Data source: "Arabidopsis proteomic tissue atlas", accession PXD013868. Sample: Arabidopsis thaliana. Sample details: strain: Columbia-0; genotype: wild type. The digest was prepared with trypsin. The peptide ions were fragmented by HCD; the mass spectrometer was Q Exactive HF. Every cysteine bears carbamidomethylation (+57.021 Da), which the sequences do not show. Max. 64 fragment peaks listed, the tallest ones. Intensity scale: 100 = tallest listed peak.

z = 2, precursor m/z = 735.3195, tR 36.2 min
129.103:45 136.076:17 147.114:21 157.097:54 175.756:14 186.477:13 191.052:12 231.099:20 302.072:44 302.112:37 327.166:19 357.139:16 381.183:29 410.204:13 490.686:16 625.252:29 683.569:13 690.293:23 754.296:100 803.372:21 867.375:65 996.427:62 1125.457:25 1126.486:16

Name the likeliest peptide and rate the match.
VGSTEEIEDESM[+15.9949]K (almost certain, 99%)

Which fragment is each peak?
129.103 = a2, 147.114 = y1, 157.097 = b2, 231.099 = internal TE, 327.166 = b4-H2O, 381.183 = y3, 625.252 = y5, 690.293 = y6-CH4SO, 754.296 = y6, 867.375 = y7, 996.427 = y8, 1125.457 = y9